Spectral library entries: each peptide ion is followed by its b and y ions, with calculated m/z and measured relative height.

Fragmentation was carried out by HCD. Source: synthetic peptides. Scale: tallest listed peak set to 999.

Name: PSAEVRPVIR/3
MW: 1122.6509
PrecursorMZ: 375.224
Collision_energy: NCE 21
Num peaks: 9
175.1190 20 y1
185.0921 30 b2
320.6743 20 b6++
370.2505 210 y6++
385.1718 40 b4
434.7718 30 y7++
470.2903 270 y8++
484.3242 30 y4
513.8063 999 y9++

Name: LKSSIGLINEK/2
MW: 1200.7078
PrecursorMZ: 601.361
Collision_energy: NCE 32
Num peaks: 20
147.1128 70 y1
242.1863 290 b2
276.1554 40 y2
329.2183 70 b3
390.1983 210 y3
416.2504 30 b4
503.2824 120 y4
529.3344 30 b5
544.8192 300 y10++
586.3559 20 b6
616.3665 40 y5
673.3879 320 y6
699.4399 30 b7
786.4720 120 y7
812.5240 20 b8
873.5040 190 y8
926.5670 10 b9
960.5360 999 y9
1055.6095 20 b10
1088.6310 30 y10

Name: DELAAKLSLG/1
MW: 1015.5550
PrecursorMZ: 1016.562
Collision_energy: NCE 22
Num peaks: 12
358.1609 60 b3
429.1980 200 b4
500.2351 420 b5
517.3344 200 y5
588.3715 110 y6
628.3301 230 b6
659.4086 60 y7
741.4141 999 b7
772.4927 70 y8
828.4462 569 b8
901.5353 120 y9
941.5302 979 b9

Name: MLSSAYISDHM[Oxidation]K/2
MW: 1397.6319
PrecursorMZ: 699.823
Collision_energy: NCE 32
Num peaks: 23
147.1128 50 y1
245.1318 999 b2
294.1482 250 y2
332.1638 290 b3
373.6787 20 y6++
419.1959 30 b4
431.2071 480 y3
455.2104 90 y7++
490.2330 100 b5
490.7289 100 y8++
534.2449 130 y9++
546.2341 150 y4
577.7610 360 y10++
633.2661 729 y5
653.2963 70 b6
746.3502 529 y6
766.3804 20 b7
909.4135 609 y7
980.4506 270 y8
1067.4827 290 y9
1105.4983 20 b10
1154.5146 789 y10
1267.5988 70 y11

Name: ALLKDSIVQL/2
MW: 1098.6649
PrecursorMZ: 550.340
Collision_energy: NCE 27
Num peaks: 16
132.1019 220 y1
185.1284 290 b2
260.1605 679 y2
298.2125 60 b3
359.2289 130 y3
371.2289 60 b7++
420.7631 210 b8++
426.3075 30 b4
484.7924 100 b9++
541.3344 100 b5
628.3665 110 b6
741.4505 999 b7
802.4669 70 y7
840.5189 859 b8
915.5510 140 y8
968.5775 150 b9

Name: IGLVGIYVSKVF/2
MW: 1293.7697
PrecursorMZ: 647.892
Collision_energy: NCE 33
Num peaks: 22
166.0863 160 y1
171.1128 310 b2
265.1547 120 y2
284.1969 999 b3
383.2653 120 b4
393.2496 170 y3
440.2867 240 b5
480.2816 290 y4
553.3708 80 b6
579.3501 140 y5
591.3501 30 y11++
716.4341 50 b7
742.4134 270 y6
815.5026 40 b8
855.4974 50 y7
902.5346 20 b9
912.5189 330 y8
1011.5873 130 y9
1030.6295 30 b10
1124.6714 20 y10
1129.6980 30 b11
1181.6929 80 y11

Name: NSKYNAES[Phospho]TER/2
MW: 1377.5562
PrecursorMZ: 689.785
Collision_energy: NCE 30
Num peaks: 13
175.1190 340 y1
202.0822 280 b2
304.1616 130 y2
330.1772 290 b3
405.2092 250 y3
493.2405 539 b4
572.2076 130 y4
589.2479 490 y9++
607.2834 180 b5
772.2873 190 y6
886.3302 509 y7
1049.3936 999 y8
1177.4885 170 y9

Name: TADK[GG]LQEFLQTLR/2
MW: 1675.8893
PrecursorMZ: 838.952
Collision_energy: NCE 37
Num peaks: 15
173.0921 80 b2
175.1190 170 y1
288.1190 50 b3
288.2030 70 y2
389.2507 160 y3
517.3093 180 y4
530.2569 90 b4
630.3933 190 y5
643.3409 50 b5
777.4617 420 y6
906.5043 519 y7
1034.5629 999 y8
1147.6470 689 y9
1389.7849 40 y10
1504.8118 50 y11

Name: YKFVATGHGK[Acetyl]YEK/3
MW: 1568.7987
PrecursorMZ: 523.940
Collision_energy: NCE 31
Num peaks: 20
147.1128 80 y1
276.1554 20 y2
292.1656 210 b2
402.2060 100 y6++
430.7167 60 y7++
439.2340 120 b3
481.2405 200 y8++
516.7591 480 y9++
566.2933 400 y10++
609.3395 40 b5
639.8275 999 y11++
666.3457 250 y5
703.8750 200 y12++
712.3539 20 b12++
767.4086 20 b7
803.4046 90 y6
860.4261 200 y7
961.4890 200 b9
1032.5109 400 y9
1131.5946 50 b10